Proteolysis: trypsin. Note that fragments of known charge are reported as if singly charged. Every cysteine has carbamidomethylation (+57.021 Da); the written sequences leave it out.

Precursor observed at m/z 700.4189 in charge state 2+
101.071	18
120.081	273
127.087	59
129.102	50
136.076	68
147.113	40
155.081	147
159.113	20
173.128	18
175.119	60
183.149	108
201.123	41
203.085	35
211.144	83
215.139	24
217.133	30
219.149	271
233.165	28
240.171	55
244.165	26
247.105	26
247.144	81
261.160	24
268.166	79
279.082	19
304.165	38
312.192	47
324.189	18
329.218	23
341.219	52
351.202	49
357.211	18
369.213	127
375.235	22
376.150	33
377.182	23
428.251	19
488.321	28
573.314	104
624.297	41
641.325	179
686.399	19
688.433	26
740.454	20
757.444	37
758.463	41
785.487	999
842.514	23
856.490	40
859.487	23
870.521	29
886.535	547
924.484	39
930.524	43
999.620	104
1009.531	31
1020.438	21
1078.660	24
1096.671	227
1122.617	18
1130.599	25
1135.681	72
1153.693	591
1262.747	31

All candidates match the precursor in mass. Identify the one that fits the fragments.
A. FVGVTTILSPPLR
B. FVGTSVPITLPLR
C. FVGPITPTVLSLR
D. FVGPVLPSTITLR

(C)
b and y ions matched to peaks: 5 for A, 5 for B, 11 for C and 6 for D.

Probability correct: 99%
Fragment assignments: 120.08: F immonium, 127.09: int(GP-CO), 155.08: int(GP), 173.13: int(TV-CO), 175.12: y1, 183.15: int(PI-CO), 201.12: int(TV), 211.14: int(PI), 215.14: int(IT), 219.15: a2, 247.14: b2, 268.17: int(GPI), 304.17: b3, 312.19: int(PIT), 369.21: int(GPIT), 375.24: y3, 488.32: y4, 688.43: y6, 785.49: y7, 886.54: y8, 999.62: y9, 1078.66: y10-H2O, 1096.67: y10, 1135.68: y11-H2O, 1153.69: y11